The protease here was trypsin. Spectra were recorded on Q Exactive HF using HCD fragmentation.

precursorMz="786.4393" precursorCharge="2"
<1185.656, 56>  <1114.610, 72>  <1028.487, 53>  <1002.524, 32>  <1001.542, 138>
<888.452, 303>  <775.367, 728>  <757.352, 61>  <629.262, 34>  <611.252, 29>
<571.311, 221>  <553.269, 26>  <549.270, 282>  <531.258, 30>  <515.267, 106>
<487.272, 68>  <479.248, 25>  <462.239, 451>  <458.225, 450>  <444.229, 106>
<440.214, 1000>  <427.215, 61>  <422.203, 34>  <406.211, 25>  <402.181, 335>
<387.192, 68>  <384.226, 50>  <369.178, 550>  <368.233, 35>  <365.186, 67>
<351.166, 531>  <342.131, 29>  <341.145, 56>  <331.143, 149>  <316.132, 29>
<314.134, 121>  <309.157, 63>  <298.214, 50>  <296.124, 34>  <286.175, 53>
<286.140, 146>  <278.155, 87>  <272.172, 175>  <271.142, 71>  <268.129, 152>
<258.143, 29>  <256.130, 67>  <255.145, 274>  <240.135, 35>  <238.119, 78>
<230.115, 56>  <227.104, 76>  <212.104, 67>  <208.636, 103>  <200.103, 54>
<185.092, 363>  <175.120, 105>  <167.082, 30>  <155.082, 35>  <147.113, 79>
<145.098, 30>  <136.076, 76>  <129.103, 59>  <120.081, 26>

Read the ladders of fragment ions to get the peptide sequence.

Since the precursor at m/z 786.4393 has charge 2+, its neutral mass is 1570.864 Da.

y ladder from the C-terminus, baseline water + proton = 19.018:
y1 147.113: +128.095 = K
y2 278.155: +131.042 = M
y3 365.186: +87.031 = S
y4 462.239: +97.053 = P
y5 549.270: +87.031 = S
y7 775.367: +226.097 = possibly E + P
y8 888.452: +113.085 = L/I
y9 1001.542: +113.090 = L/I
y10 1114.610: +113.068 = L/I
y11 1185.656: +71.046 = A
The last y ion falls 386.22 short of MH+, which corresponds to a gap that this step does not resolve

b ladder, read from the N-terminal end, beginning with a proton (1.007):
b2 185.092: +184.085 = possibly P + S
b3 286.140: +101.048 = T
b4 387.192: +101.052 = T
b5 458.225: +71.033 = A
b6 571.311: +113.086 = L/I

So far the sequence reads <gap 184.085>TTALLL<gap 226.097>SPSMK, with masses in place of the unread parts. Mass does not tell L from I, so L stands for either.

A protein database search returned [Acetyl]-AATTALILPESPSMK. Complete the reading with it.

[Acetyl]-AA weighs 184.085, for the gap of 184.085.
PE weighs 226.095, for the gap of 226.097.
Total: 1570.828 Da calculated, 1570.864 Da from the precursor.

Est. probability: 0.90
Peak assignments:
y1	147.113
y2	278.155
y3	365.186
y4	462.239
y5	549.270
y7	775.367
y8	888.452
y9	1001.542
y10	1114.610
y11	1185.656
b2	185.092
b3	286.140
b4	387.192
b5	458.225
b6	571.311
y1-H2O	129.103
y4-H2O	444.229
y5-H2O	531.258
y7-H2O	757.352
b2-H2O	167.082
b3-H2O	268.129
b4-H2O	369.178
b5-H2O	440.214
a3	258.143
int. PE	227.104
int. TAL	286.175
int. PES-H2O	296.124
int. ALI	298.214
int. PES	314.134
int. PSM	316.132
int. PESPSM	629.262